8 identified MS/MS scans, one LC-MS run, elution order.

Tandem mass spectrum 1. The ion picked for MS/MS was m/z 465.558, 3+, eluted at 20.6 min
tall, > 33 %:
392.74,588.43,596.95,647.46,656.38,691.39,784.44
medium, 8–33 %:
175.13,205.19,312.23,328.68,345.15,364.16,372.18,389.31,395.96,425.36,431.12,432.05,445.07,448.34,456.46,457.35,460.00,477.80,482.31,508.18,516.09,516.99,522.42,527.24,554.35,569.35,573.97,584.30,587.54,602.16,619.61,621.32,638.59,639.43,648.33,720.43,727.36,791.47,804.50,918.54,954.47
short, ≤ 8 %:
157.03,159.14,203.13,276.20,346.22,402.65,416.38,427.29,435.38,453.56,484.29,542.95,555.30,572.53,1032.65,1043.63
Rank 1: TTC[Carbamidomethyl]NNIHEIHR
Reliability: confident
Alternatives: -
Residues the ladder does not order: none
Identified fragments: 175.13 -> y1, 203.13 -> b2, 312.23 -> y2, 345.15 -> b3-H2O or y8³⁺, 402.65 -> y6²⁺, 425.36 -> y3, 432.05 -> y10³⁺, 516.99 -> y8²⁺, 554.35 -> y4, 555.30 -> y4 isotope, 596.95 -> y9²⁺, 647.46 -> y10²⁺, 691.39 -> y5, 804.50 -> y6, 918.54 -> y7, 1032.65 -> y8

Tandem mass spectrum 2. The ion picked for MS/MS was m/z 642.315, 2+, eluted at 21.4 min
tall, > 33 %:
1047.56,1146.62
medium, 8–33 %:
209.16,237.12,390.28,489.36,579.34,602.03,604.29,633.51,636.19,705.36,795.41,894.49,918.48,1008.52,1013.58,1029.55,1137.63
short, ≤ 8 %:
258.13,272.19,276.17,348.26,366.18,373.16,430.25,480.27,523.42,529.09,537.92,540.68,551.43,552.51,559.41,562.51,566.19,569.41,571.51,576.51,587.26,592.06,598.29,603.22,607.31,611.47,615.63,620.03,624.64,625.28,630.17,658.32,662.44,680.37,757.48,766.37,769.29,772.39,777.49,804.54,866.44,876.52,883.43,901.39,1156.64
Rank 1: HVENVTDVNEK
Reliability: confident
Alternatives: -
Residues the ladder does not order: none
Identified fragments: 209.16 -> a2, 237.12 -> b2, 258.13 -> y2-H2O, 276.17 -> y2, 348.26 -> b3-H2O, 366.18 -> b3, 373.16 -> y3-NH3, 390.28 -> y3, 480.27 -> b4, 489.36 -> y4, 579.34 -> b5, 587.26 -> y5-NH3, 604.29 -> y5, 633.51 -> precursor-H2O²⁺, 662.44 -> b6-H2O, 680.37 -> b6, 705.36 -> y6, 777.49 -> b7-H2O, 795.41 -> b7, 804.54 -> y7, 866.44 -> a8, 876.52 -> b8-H2O, 894.49 -> b8, 901.39 -> y8-NH3, 918.48 -> y8, 1008.52 -> b9, 1029.55 -> y9-H2O, 1047.56 -> y9, 1137.63 -> b10, 1146.62 -> y10

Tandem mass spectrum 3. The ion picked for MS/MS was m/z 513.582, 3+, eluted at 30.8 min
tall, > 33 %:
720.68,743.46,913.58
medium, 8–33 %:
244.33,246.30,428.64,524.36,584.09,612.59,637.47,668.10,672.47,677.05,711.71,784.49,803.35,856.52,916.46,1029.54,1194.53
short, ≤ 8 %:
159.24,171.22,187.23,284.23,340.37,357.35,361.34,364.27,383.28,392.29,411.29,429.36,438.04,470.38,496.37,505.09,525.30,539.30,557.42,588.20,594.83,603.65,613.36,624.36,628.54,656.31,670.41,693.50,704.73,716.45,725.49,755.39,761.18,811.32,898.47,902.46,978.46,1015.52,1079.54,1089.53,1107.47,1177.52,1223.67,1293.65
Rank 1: VSEGHNMFLYDVK
Reliability: confident
Alternatives: -
Residues the ladder does not order: V12-K13
Identified fragments: 159.24 -> a2, 187.23 -> b2, 246.30 -> y2, 361.34 -> y3, 524.36 -> y4, 525.30 -> y4 isotope, 584.09 -> y9²⁺, 612.59 -> y10²⁺, 624.36 -> b6, 637.47 -> y5, 668.10 -> y11-H2O²⁺, 677.05 -> y11²⁺, 711.71 -> y12-H2O²⁺ or y12-NH3²⁺, 720.68 -> y12²⁺, 755.39 -> b7, 784.49 -> y6, 898.47 -> y7-NH3, 902.46 -> b8, 1015.52 -> b9, 1029.54 -> y8, 1223.67 -> y10, 1293.65 -> b11

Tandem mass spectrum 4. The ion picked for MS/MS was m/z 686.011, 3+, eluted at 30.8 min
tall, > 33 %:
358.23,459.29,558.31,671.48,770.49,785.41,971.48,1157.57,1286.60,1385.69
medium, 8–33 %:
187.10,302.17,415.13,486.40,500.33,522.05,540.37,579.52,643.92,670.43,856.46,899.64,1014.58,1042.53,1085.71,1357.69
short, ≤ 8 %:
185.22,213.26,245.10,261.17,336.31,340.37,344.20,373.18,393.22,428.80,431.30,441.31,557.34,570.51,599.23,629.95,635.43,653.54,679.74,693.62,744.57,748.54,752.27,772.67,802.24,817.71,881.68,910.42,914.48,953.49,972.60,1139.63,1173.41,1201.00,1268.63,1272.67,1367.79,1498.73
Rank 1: LRDDGLDADADEVIVTPGGK
Reliability: confident
Alternatives: -
Residues the ladder does not order: L1-D4, G18-K20
Identified fragments: 187.10 -> y2-NH3, 261.17 -> y3, 358.23 -> y4, 393.22 -> b7²⁺, 428.80 -> b8²⁺, 441.31 -> y5-H2O, 459.29 -> y5, 486.40 -> b9²⁺, 500.33 -> b4, 522.05 -> b10²⁺, 540.37 -> y6-H2O or b5-NH3, 557.34 -> b5, 558.31 -> y6, 579.52 -> b11²⁺, 643.92 -> b12²⁺, 670.43 -> b6, 671.48 -> y7, 770.49 -> y8, 785.41 -> b7, 856.46 -> b8, 899.64 -> y9, 953.49 -> b9-H2O, 971.48 -> b9, 972.60 -> b9 isotope, 1014.58 -> y10, 1042.53 -> b10, 1085.71 -> y11, 1139.63 -> b11-H2O, 1157.57 -> b11, 1268.63 -> b12-H2O, 1286.60 -> b12, 1357.69 -> a13, 1385.69 -> b13, 1498.73 -> b14

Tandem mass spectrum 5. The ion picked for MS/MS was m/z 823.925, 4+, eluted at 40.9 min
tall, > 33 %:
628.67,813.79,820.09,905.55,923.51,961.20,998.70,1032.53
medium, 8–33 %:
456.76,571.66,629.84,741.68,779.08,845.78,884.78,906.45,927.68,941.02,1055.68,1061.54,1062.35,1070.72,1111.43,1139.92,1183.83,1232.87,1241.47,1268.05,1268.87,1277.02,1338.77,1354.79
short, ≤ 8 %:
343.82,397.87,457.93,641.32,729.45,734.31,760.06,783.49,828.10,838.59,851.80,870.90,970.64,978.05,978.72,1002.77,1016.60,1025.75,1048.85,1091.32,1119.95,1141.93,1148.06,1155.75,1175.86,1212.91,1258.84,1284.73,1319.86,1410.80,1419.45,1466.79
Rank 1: QATLLDVDGRDLADLRADAEVGADALGDLAPR
Reliability: probable
Alternatives: -
Residues the ladder does not order: Q1-D6, V7-D14, L15-D18, A19-V21, A25-L26, L29-R32
Identified fragments: 571.66 -> y5, 628.67 -> y6, 629.84 -> y6 isotope, 741.68 -> y7 or b7, 838.59 -> b8-H2O, 884.78 -> y26³⁺, 905.55 -> y18²⁺, 927.68 -> y9, 998.70 -> y10, 1055.68 -> y11, 1119.95 -> b21²⁺, 1183.83 -> b23²⁺, 1241.47 -> b24²⁺, 1268.05 -> b25-H2O²⁺ or y25-H2O²⁺, 1277.02 -> y25²⁺ or b25²⁺, 1354.79 -> y14, 1419.45 -> b28²⁺

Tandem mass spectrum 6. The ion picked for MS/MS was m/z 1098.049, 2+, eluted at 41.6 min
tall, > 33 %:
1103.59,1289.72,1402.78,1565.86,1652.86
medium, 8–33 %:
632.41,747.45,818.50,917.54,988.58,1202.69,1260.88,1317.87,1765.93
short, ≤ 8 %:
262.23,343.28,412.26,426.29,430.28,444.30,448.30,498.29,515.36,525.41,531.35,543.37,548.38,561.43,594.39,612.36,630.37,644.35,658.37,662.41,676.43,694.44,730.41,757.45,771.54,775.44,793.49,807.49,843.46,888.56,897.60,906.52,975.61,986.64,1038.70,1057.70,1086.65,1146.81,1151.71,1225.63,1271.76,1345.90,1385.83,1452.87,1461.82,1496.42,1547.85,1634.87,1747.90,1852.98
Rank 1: VGADSLSYLSVDAVADALGESR
Reliability: confident
Alternatives: -
Residues the ladder does not order: V1-D4, G19-E20, S21-R22
Identified fragments: 262.23 -> y2, 343.28 -> b4, 412.26 -> b5-H2O, 448.30 -> y4, 515.36 -> a6, 525.41 -> b6-H2O, 561.43 -> y5, 612.36 -> b7-H2O, 630.37 -> b7, 632.41 -> y6, 730.41 -> y7-NH3, 747.45 -> y7, 775.44 -> b8-H2O, 793.49 -> b8, 818.50 -> y8, 888.56 -> b9-H2O, 906.52 -> b9, 917.54 -> y9, 988.58 -> y10, 1086.65 -> y11-NH3, 1103.59 -> y11, 1202.69 -> y12, 1260.88 -> b13-H2O, 1271.76 -> y13-H2O, 1289.72 -> y13, 1385.83 -> y14-NH3, 1402.78 -> y14, 1547.85 -> y15-H2O, 1565.86 -> y15, 1652.86 -> y16, 1747.90 -> b18, 1765.93 -> y17, 1852.98 -> y18

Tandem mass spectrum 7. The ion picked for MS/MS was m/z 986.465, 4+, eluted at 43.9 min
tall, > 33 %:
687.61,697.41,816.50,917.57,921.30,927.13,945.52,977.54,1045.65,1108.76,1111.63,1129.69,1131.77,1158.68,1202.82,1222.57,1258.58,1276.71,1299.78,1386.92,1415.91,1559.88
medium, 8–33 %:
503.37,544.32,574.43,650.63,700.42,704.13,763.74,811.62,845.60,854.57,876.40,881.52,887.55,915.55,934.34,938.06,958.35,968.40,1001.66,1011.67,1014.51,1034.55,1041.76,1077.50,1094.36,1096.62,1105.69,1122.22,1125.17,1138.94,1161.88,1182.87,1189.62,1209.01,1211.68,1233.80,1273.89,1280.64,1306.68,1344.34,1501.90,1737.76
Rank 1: AVMEEAGYGPDNRFSLDWLQYNSPAWEEIANTLR
Reliability: probable
Alternatives: -
Residues the ladder does not order: A1-V2, M3-L16, W18-N22, N31-R34
Identified fragments: 503.37 -> y4, 574.43 -> y5, 650.63 -> y11²⁺, 687.61 -> y6, 816.50 -> y7, 927.13 -> b17²⁺, 945.52 -> y8, 1131.77 -> y9, 1202.82 -> y10, 1258.58 -> y32³⁺, 1299.78 -> y11, 1386.92 -> y12, 1737.76 -> b16

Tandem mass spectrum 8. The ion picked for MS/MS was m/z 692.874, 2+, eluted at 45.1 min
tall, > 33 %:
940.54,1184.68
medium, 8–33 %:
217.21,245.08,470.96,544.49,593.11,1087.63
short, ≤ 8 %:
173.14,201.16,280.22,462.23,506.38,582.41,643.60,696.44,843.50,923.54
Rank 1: VTPFPFNFIFR
Reliability: confident
Alternatives: -
Residues the ladder does not order: F8-R11
Identified fragments: 173.14 -> a2, 201.16 -> b2, 280.22 -> b3-H2O, 470.96 -> y7²⁺, 544.49 -> y8²⁺, 582.41 -> y4, 593.11 -> y9²⁺, 643.60 -> y10²⁺, 696.44 -> y5, 843.50 -> y6, 923.54 -> y7-NH3, 940.54 -> y7, 1087.63 -> y8, 1184.68 -> y9

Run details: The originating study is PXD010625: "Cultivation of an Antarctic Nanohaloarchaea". Recorded for this sample: run type: fraction series; organism: Candidatus Nanohaloarchaeum antarcticus with Halorubrum lacusprofundi (enrichment co-culture); material: cells (whole cell protein extract); extract: SDS-PAGE gel slice, in-gel trypsin digest; fraction: gel slice 52-95 kDa. The digesting enzyme was trypsin. MS instrument: Orbitrap Fusion Lumos. MS2 resolution: low (0.5 m/z tolerance).